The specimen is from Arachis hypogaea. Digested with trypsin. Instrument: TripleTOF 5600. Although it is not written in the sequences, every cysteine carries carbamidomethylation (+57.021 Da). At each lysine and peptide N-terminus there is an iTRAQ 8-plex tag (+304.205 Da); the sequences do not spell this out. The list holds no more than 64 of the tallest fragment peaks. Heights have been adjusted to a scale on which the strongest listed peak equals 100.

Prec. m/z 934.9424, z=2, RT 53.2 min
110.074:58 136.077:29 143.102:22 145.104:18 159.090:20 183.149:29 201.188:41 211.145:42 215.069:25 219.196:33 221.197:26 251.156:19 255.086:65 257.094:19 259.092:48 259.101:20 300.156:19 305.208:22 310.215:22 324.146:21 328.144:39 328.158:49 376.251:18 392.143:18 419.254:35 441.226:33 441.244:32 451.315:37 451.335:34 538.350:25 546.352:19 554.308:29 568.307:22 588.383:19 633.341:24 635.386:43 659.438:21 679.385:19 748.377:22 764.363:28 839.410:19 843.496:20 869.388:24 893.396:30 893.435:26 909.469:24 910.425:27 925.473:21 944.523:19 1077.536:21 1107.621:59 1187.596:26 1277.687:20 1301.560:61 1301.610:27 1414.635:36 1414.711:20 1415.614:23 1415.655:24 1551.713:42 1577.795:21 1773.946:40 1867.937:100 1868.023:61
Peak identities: 419.254 = b2 | 679.385 = b4 | 839.410 = b5 | 910.425 = b6 | 1301.560 = b9 | 1414.635 = b10 | 1551.713 = b11 | 869.388 = b12(2+) | 136.077 = Y immonium | 159.090 = W immonium | 305.208 = intact tag
Ranked matches:
1. GGPYCAFEDLHWL: almost certain, 98%
Mods: only the fixed ones
Monoisotopic mass: 1867.8870 Da
Explained intensity: 17%
Backbone bonds with an ion: 8 of 12
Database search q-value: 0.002
Source protein: Dipeptidylpeptidase IV N-terminal domain-containing protein (Ahy_A08g038268, A0A445BT13)
Residues: 673-685
Protein's organism: Arachis hypogaea
Measured neutral mass: 1867.870 Da
Residues whose order the peaks leave open: G1-G2, P3-Y4, F7-D9